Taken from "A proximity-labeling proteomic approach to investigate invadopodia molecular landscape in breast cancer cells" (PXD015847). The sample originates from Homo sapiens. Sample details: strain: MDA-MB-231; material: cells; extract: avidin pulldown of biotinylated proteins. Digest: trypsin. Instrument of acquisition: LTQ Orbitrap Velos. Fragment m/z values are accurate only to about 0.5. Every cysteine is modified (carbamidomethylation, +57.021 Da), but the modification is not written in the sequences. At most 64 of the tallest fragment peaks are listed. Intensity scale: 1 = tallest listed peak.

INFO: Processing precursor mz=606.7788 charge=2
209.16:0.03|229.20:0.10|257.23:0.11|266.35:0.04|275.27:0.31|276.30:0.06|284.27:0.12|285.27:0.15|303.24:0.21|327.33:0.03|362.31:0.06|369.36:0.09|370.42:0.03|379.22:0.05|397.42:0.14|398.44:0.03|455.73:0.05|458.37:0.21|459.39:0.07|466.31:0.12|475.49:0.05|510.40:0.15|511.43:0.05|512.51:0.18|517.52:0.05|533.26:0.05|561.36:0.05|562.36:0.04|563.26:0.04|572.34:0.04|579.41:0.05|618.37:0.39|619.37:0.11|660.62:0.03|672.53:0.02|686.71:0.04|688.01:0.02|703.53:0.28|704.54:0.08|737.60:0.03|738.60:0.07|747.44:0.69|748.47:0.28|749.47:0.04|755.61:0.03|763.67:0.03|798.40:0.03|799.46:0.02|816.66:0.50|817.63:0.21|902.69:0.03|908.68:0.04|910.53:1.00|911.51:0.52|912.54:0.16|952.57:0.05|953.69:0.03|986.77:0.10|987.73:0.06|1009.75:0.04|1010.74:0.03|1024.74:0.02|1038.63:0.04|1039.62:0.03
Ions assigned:
275.27,a2
285.27,b2-H2O
303.24,b2
458.37,y3
459.39,y3 iso1
466.31,b3
512.51,y7²⁺
618.37,y4
619.37,y4 iso1
747.44,y5
748.47,y5 iso1
910.53,y6
911.51,y6 iso1
1038.63,b7
1039.62,b7 iso1
Peptide matches: {"(+42.01)-FLYECPWR": 0.50}
Measured neutral mass: 1211.543 Da